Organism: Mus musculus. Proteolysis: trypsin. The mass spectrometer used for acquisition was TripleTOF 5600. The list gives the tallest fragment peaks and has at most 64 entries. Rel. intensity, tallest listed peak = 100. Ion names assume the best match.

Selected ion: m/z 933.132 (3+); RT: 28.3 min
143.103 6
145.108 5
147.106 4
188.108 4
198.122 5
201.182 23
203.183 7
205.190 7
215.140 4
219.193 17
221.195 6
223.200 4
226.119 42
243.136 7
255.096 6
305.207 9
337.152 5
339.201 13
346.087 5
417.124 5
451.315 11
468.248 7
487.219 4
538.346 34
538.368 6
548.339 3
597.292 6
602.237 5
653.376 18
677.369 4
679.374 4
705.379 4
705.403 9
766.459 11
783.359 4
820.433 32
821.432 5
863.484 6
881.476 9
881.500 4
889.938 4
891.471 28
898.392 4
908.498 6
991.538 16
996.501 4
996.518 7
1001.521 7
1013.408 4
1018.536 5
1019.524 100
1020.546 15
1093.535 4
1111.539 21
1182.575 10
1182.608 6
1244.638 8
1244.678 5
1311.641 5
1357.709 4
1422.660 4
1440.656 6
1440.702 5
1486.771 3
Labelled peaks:
ion	m/z
y1	451.32
y2	538.35
y3	653.38
y4	766.46
y5	881.50
y6	996.52
y7	1111.54
y8	1182.58
y9	1311.64
y10	1440.66
y13^2	889.94
b3	705.40
b4	820.43
b5	891.47
b6	1019.52
b8	1244.64
b9	1357.71
b9^2	679.37
b10	1486.77
y5-H2O	863.48
y7-H2O	1093.54
y10-H2O	1422.66
b2-H2O	255.10
b6-H2O	1001.52
a6	991.54
int QP-CO	198.12
int LE-CO	215.14
int QP	226.12
int LE	243.14
int PQL	339.20
int DDD	346.09
int ADDD	417.12
b4 13C	821.43
Top hit: (ac)-TEK(itraq8)DAQPQLEEADDDLDSK(itraq8)
Reliability: 0.99
Explained intensity: 69%; Cleavages seen: 15 of 18; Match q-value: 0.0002; Protein: Rho GDP-dissociation inhibitor 2 (Arhgdib, Q61599); Species: Mus musculus; Neutral mass: 2796.374 Da; Order taken from the database: T1-K3, P7-Q8